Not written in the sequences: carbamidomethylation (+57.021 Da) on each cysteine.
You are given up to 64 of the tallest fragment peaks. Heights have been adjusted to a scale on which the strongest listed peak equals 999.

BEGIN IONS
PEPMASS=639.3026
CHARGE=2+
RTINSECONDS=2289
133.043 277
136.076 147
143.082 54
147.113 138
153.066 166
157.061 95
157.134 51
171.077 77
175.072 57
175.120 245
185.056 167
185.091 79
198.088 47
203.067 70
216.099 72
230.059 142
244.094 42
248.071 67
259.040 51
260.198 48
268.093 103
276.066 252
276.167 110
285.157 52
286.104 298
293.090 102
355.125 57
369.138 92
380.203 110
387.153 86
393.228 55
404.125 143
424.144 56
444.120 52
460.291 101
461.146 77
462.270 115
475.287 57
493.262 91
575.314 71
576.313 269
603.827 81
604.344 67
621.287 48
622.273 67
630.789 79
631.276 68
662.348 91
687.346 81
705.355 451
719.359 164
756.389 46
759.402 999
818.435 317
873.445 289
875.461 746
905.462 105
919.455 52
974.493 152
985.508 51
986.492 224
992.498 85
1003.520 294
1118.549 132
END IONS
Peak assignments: 175.120 y1 +R; 460.291 y4 +ATL; 575.314 y5 +D; 662.348 y6 +S; 759.402 y7 +P; 380.203 y7^2+; 873.445 y8 +N; 974.493 y9 +T; 203.067 b2 +DS; 185.056 b2-H2O; 286.104 b3-H2O; 387.153 b4-H2O; 175.072 a2; 630.789 precursor-NH3^2+
Top hit: DSTTNPSDATLR
Match confidence: 0.99
Next best: none
Molecular formula: C50H84N16O23; Intensity explained: 31%; Bond coverage: 8 of 11; Measured neutral mass: 1276.591 Da
Further peaks fit a co-eluting peptide: CDQGLENSVTR (2+), giving 276.066 b2; 276.167 y2; 404.125 b3; 461.146 b4; 462.270 y4; 576.313 y5; 705.355 y6; 818.435 y7; 875.461 y8; 1003.520 y9; 1118.549 y10

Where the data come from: Organism of origin: Bombyx mori. The sample: material: whole animal; time: pupa, day 3 post-pupation; stage: pupa. The sample was digested using trypsin. Peptides were fragmented with HCD and the spectra were recorded on Orbitrap Exploris 480.